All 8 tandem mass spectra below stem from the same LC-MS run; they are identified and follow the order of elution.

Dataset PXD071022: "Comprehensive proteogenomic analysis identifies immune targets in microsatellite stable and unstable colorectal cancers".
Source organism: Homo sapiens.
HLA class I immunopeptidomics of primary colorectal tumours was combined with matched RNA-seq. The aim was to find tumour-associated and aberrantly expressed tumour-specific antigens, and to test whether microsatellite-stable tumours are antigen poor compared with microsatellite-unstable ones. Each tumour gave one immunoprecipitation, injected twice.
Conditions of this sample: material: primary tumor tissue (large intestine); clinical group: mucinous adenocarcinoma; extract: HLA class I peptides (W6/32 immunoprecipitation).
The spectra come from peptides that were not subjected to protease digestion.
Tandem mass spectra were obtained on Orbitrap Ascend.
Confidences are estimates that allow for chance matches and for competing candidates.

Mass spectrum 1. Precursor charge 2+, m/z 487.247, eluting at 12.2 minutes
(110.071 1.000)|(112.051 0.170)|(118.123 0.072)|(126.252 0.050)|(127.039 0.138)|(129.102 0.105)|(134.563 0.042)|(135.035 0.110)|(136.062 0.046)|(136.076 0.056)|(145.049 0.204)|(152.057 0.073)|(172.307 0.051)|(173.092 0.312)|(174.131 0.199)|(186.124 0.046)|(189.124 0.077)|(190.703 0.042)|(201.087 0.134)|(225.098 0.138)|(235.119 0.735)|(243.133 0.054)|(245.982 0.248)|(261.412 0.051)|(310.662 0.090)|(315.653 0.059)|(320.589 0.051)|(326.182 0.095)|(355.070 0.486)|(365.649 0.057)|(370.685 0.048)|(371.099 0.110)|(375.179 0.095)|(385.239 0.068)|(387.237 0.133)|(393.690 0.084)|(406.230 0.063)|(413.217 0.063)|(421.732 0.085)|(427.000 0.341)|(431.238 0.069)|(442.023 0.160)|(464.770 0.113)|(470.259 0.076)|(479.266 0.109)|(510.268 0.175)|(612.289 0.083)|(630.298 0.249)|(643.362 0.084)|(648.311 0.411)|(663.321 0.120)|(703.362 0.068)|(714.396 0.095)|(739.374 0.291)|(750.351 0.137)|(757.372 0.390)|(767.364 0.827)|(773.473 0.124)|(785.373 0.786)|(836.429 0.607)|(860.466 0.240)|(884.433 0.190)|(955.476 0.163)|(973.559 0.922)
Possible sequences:
#1 HPTQPSHVA | 99%
Calculated mass: 972.4777 Da; From protein: Cytoplasmic dynein 2 intermediate chain 2 (DYNC2I2, Q96EX3); Precursor neutral mass: 972.479 Da; Residues whose order the peaks leave open: T3-Q4
Fragment assignments: immonium H at 110.071, b(7)-H2O at 767.364, b(7) at 785.373, b(2) at 235.119, y(8) at 836.429, b(6) at 648.311, a(7) at 757.372, y(7) at 739.374, b(6)-H2O at 630.298, b(8) at 884.433, y(5) at 510.268, internal SH at 225.098, y(3) at 326.182, y(6)-H2O 2+ at 310.662, y(2) at 189.124, y(4) at 413.217, b(6)-H2O 2+ at 315.653

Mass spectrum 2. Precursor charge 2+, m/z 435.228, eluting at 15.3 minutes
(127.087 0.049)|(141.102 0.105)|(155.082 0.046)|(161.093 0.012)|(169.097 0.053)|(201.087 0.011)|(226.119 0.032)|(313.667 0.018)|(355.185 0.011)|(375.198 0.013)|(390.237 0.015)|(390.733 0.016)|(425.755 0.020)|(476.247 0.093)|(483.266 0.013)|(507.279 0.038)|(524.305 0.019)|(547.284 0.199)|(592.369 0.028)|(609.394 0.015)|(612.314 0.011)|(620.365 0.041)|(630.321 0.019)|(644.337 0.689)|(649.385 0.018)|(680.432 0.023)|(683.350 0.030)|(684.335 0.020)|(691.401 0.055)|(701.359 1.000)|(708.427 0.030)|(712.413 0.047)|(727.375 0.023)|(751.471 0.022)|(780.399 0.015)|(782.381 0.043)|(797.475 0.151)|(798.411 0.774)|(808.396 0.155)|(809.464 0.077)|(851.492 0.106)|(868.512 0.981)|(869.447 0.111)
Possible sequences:
#1 APGPATREA | 99%
Calculated mass: 868.4403 Da; From protein: Cyclin-A2 (CCNA2, P20248); Precursor neutral mass: 868.441 Da; Residues whose order the peaks leave open: R7-E8
Fragment assignments: y(7) at 701.359, y(8) at 798.411, y(6) at 644.337, y(5) at 547.284, parent at 869.447, a(2) at 141.102, y(4) at 476.247, b(2) at 169.097, internal PG-CO at 127.087, internal PG at 155.082, b(3) at 226.119, y(7)-H2O at 683.350, y(7)-NH3 at 684.335, y(6)-H2O 2+ at 313.667, b(8) at 780.399, y(3) at 375.198, y(2)-H2O at 201.087

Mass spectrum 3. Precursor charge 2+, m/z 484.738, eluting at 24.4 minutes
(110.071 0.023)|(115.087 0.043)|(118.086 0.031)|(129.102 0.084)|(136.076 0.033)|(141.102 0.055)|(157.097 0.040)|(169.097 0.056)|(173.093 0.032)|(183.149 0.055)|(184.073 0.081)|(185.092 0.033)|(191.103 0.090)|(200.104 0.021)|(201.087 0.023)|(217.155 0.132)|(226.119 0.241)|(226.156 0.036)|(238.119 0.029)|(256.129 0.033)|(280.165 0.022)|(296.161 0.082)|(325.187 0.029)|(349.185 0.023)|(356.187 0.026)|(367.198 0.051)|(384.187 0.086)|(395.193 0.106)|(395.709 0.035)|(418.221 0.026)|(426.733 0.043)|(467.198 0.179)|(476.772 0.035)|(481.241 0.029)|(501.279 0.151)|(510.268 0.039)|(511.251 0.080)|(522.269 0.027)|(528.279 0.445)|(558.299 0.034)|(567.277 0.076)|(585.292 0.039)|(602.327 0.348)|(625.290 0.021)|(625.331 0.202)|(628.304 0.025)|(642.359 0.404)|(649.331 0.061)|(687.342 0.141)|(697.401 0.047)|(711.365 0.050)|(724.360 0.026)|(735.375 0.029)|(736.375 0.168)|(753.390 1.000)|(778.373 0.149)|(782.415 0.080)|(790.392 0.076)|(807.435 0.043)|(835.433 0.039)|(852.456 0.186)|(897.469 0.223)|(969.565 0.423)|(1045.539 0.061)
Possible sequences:
#1 SPAQPPAETA | 90%
Calculated mass: 967.4611 Da; From protein: Probable carboxypeptidase X1 (CPXM1, Q96SM3); Precursor neutral mass: 967.461 Da; Residues whose order the peaks leave open: S1-P2, P6-A7, T9-A10
Fragment assignments: b(8) at 778.373, y(2) at 191.103, b(4) at 384.187, y(6)-H2O at 567.277, b(7) at 649.331, a(2) at 157.097, y(6) at 585.292, b(3) at 256.129, b(2) at 185.092, y(2)-H2O at 173.093, b(5) at 481.241, b(3)-H2O at 238.119

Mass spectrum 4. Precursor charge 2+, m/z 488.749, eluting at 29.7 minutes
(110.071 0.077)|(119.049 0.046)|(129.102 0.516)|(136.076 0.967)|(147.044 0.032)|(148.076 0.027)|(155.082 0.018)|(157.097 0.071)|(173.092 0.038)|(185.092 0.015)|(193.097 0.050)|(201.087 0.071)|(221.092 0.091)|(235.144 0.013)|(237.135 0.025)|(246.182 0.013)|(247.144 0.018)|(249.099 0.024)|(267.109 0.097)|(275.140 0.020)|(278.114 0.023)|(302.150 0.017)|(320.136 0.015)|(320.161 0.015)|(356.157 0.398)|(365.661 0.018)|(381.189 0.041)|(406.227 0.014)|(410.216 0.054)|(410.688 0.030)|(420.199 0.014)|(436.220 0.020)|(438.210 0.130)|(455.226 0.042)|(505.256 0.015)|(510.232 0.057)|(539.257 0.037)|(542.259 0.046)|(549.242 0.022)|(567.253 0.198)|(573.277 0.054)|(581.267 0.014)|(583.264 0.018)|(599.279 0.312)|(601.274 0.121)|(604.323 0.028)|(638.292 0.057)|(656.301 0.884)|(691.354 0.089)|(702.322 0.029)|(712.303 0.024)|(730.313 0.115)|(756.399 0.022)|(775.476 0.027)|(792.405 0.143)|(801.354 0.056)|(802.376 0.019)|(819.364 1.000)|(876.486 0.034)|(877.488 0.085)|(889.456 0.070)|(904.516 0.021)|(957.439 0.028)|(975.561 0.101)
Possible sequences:
#1 SPTSVRQMA | 90%
Calculated mass: 975.4808 Da; From protein: Sideroflexin-2 (SFXN2, Q96NB2); Precursor neutral mass: 975.483 Da; Residues whose order the peaks leave open: R6-Q7, M8-A9
Fragment assignments: y(7) at 792.405, y(2) at 221.092, y(6) at 691.354, a(2) at 157.097, y(8) at 889.456, y(5) at 604.323, b(7) at 756.399, y(8)-H2O 2+ at 436.220, y(4) at 505.256, b(2) at 185.092

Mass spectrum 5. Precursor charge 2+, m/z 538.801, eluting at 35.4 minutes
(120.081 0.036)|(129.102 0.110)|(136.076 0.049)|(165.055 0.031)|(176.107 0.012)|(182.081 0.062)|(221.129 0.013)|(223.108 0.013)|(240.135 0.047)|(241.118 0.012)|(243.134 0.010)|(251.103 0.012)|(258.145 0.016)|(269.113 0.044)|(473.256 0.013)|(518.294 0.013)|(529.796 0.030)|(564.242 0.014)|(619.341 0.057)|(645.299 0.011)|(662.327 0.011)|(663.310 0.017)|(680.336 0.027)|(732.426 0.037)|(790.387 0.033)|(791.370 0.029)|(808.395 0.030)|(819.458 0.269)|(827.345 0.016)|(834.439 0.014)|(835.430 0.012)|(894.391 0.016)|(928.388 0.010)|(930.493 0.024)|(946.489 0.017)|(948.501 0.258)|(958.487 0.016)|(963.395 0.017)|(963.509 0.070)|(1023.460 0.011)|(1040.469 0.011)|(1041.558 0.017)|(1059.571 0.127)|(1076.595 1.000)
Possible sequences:
#1 KESLTTREI | 99%
Calculated mass: 1075.5873 Da; From protein: Neuroepithelial cell-transforming gene 1 protein (NET1, Q7Z628); Precursor neutral mass: 1075.587 Da; Residues whose order the peaks leave open: T6-E8
Fragment assignments: parent at 1076.595, y(7) at 819.458, y(8) at 948.501, y(5) at 619.341, b(2)-H2O at 240.135, y(6) at 732.426, parent-H2O 2+ at 529.796, y(8)-H2O at 930.493, b(2) at 258.145, y(4) at 518.294, b(8) 2+ at 473.256, b(2)-NH3 at 241.118, y(2)-H2O at 243.134

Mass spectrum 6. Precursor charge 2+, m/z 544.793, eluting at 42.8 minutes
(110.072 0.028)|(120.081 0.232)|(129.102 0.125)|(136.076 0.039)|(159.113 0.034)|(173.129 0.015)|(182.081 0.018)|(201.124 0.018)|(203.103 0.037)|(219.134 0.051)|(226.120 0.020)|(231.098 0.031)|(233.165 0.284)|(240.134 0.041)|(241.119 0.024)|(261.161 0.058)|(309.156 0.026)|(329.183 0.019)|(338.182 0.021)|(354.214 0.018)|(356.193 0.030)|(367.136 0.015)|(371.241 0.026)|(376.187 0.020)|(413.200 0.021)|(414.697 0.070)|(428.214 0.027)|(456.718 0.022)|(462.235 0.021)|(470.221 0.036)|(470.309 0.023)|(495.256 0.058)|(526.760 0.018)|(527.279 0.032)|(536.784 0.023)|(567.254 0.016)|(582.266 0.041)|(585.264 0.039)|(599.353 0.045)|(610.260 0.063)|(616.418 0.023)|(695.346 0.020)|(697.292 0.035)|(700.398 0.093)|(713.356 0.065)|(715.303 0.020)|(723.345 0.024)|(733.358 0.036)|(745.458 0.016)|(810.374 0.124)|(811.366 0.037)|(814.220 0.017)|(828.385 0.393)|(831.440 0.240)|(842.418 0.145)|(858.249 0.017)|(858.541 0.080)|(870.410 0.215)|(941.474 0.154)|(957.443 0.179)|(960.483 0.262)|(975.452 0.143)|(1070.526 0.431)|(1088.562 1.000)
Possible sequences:
#1 KEMTEVPRV | 90%
Calculated mass: 1087.5696 Da; From protein: Activating signal cointegrator 1 complex subunit 3 (ASCC3, Q8N3C0); Precursor neutral mass: 1087.571 Da; Residues whose order the peaks leave open: P7-V9
Fragment assignments: y(8) at 960.483, y(7) at 831.440, y(6) at 700.398, y(5) at 599.353, b(2)-H2O at 240.134, y(3) at 371.241, b(2)-NH3 at 241.119, y(4) at 470.309, y(3)-NH3 at 354.214
Likely co-fragmented peptide: FLDKNDHSL (2+), giving y(2) at 219.134, b(2) at 261.161, y(3) at 356.193, b(3) at 376.187, y(5) at 585.264, y(6) at 713.356, b(6) at 733.358, y(7) at 828.385, b(7) at 870.410, y(8) at 941.474, b(8) at 957.443

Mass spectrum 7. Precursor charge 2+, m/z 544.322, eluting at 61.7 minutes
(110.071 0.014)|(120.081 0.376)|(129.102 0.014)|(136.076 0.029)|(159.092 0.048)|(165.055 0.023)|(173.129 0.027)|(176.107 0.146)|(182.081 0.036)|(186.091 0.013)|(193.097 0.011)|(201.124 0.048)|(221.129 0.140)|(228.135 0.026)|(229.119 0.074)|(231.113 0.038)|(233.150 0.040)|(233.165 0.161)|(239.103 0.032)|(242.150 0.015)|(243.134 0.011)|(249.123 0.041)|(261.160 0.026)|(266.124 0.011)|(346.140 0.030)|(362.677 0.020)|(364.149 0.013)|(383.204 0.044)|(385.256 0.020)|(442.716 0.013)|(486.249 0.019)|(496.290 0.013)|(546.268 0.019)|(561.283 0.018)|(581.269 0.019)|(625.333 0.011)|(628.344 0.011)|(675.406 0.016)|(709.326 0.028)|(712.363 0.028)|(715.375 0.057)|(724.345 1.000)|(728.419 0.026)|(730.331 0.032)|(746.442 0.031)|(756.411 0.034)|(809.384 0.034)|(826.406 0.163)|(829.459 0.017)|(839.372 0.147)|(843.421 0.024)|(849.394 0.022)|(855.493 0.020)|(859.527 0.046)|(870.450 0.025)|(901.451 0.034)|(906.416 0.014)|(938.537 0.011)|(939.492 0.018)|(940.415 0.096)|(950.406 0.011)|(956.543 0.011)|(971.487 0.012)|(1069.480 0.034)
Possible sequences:
#1 VEIAKQSVTI | 90%
Calculated mass: 1086.6285 Da; From protein: S-phase kinase-associated protein 1 (SKP1, P63208); Precursor neutral mass: 1086.629 Da; Residues whose order the peaks leave open: V1-E2, K5-V8
Fragment assignments: b(2) at 229.119, a(2) at 201.124, y(8) at 859.527, y(2) at 233.150, y(7) at 746.442, b(8) at 855.493, y(6) at 675.406, b(9)-H2O at 938.537, b(9) at 956.543
Likely co-fragmented peptide: FTDPRTMGY (2+), giving y(1) at 182.081, y(2) at 239.103, b(2) at 249.123, b(3) at 364.149, y(6) at 724.345, y(7) at 839.372, b(7) at 849.394, b(8) at 906.416, y(8) at 940.415

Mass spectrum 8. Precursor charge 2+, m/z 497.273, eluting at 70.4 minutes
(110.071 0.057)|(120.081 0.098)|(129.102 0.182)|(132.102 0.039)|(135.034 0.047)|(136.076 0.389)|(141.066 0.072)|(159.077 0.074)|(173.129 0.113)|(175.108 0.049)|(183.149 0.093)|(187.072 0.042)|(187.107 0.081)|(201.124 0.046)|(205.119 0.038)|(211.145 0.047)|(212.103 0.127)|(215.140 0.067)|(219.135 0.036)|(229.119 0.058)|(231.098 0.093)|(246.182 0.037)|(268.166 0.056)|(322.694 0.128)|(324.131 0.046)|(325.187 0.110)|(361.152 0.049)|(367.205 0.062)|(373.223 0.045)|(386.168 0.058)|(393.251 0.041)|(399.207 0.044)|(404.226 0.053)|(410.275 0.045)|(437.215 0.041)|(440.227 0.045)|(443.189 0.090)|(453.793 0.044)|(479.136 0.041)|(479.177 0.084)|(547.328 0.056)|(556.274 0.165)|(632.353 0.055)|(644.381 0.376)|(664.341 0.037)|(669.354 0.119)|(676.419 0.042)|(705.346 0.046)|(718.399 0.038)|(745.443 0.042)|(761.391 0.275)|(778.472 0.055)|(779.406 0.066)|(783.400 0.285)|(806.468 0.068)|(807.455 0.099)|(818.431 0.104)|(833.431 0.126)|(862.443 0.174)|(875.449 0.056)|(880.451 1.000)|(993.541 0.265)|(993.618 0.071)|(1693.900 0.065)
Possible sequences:
#1 LPNLLGHET | 99%
Calculated mass: 992.5291 Da; From protein: Secreted frizzled-related protein 2 (SFRP2, Q96HF1); Precursor neutral mass: 992.531 Da; Residues whose order the peaks leave open: E8-T9
Fragment assignments: y(8) at 880.451, y(7) at 783.400, parent at 993.541, y(8)-H2O at 862.443, y(5) at 556.274, y(6) at 669.354, b(3) at 325.187, a(2) at 183.149, y(2)-H2O at 231.098, y(4) at 443.189, y(3) at 386.168, immonium H at 110.071, internal PNLLGH at 632.353, b(2) at 211.145, internal GHE at 324.131, b(7) 2+ at 373.223, b(7) at 745.443, internal LGHE at 437.215